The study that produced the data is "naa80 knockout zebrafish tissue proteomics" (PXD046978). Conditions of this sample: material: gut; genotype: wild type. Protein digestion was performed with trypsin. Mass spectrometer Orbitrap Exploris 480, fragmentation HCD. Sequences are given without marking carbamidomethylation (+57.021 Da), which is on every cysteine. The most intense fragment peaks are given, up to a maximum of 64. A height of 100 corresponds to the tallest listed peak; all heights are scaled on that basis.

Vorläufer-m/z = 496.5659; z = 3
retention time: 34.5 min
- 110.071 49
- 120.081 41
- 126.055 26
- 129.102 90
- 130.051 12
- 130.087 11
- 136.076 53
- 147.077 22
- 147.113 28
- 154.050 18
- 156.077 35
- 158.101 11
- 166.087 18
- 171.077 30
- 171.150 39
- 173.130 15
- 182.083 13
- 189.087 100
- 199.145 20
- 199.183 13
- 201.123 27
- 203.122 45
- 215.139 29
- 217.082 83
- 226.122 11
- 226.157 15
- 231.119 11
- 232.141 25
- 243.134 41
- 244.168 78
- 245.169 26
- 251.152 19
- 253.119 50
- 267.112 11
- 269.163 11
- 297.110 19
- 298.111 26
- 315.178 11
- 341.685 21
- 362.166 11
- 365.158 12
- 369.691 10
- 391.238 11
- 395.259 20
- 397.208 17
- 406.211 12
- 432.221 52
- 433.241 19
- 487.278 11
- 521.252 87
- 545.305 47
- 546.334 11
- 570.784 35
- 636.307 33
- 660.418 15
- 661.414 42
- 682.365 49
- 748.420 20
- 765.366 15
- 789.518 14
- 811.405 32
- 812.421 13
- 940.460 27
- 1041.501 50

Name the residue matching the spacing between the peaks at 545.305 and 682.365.
The gap is 137.060, which matches histidine (H), residue mass 137.059.

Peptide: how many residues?
Residues: 13.

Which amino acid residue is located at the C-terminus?
Arginine, written R.

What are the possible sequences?
SEMVTEEHLAEGR, probability 0.99

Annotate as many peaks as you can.
imm. H: 110.071
a2+: 189.087
b2+: 217.082
y2+: 232.141
y6++: 341.685
y7-H2O++: 397.208
y7++: 406.211
y4+: 432.221
y9++: 521.252
y5+: 545.305
y10++: 570.784
y11++: 636.307
y6+: 682.365
y7+: 811.405
y8+: 940.460
y9+: 1041.501